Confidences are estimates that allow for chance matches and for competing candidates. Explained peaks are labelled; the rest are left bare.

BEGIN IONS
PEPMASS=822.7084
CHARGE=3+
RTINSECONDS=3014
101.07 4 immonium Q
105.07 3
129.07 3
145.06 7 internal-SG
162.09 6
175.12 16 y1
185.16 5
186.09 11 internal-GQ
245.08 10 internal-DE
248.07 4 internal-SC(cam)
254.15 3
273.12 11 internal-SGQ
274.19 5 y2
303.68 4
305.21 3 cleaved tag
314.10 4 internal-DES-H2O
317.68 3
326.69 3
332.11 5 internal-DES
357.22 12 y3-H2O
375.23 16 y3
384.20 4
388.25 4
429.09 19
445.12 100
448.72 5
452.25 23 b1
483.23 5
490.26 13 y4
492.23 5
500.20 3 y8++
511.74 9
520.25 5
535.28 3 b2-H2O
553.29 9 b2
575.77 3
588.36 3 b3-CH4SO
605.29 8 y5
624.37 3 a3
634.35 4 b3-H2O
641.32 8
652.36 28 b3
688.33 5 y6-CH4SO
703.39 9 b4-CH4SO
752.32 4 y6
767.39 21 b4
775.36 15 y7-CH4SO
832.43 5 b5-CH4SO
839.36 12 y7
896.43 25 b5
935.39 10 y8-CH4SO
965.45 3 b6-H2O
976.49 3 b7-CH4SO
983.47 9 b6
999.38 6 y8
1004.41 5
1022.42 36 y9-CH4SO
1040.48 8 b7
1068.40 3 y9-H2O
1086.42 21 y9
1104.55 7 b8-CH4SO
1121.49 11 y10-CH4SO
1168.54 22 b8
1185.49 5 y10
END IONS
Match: (itraq8)-M(ox)TVDESGQLVSC(cam)SM(ox)DDTVR [confident]
Formula: C90[13C]7H164N27[15N]O40S3
Calculated monoisotopic mass: 2465.1027 Da
Precursor error: +0.3 ppm
Source protein: WD repeat-containing protein 1 (Wdr1, Q5RKI0)
Location: 371-389

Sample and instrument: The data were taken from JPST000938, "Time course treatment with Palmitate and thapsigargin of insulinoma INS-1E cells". The sample was taken from Rattus rattus. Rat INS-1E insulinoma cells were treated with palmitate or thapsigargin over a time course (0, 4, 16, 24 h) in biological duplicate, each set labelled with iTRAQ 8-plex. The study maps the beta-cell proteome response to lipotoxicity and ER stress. Digestion of the proteins employed trypsin. Mass spectrometer: LTQ Orbitrap Velos. Fragmentation method: HCD.